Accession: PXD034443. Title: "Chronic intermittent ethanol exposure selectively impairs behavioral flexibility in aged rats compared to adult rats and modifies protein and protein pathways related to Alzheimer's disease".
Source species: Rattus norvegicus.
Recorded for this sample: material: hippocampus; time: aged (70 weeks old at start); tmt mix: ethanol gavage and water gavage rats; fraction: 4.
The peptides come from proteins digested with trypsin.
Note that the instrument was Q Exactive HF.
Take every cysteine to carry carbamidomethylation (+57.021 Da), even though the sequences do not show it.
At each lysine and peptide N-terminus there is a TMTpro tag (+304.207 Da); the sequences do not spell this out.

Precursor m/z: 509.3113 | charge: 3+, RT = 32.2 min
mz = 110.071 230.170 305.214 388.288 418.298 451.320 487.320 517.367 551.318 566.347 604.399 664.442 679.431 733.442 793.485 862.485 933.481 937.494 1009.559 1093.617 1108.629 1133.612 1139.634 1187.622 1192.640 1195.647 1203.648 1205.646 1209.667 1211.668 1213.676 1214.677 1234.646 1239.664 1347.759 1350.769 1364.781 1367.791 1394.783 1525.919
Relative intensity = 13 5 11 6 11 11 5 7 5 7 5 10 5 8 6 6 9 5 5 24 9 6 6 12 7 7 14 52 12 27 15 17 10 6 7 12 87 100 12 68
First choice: IVSEEGRK
Confidence: fairly confident, 90%
Other candidates: none close
Modifications: only the fixed ones
Monoisotopic mass: 1524.9121 Da
Share of listed intensity explained: 24%
Protein match: Voltage-gated potassium channel subunit beta-1 (Kcnab1, P63144)
Location: 311-318
Protein's organism: Rattus norvegicus
Observed mass: 1524.912 Da
Residues whose order the peaks leave open: G6-R7
Peak annotations: intact tag 305.214; b1 418.298; y1 451.320; b2 517.367; b3 604.399; y3 664.442; b4 733.442; y4 793.485; b5 862.485; y6 1009.559; y7 1108.629; precursor 1525.919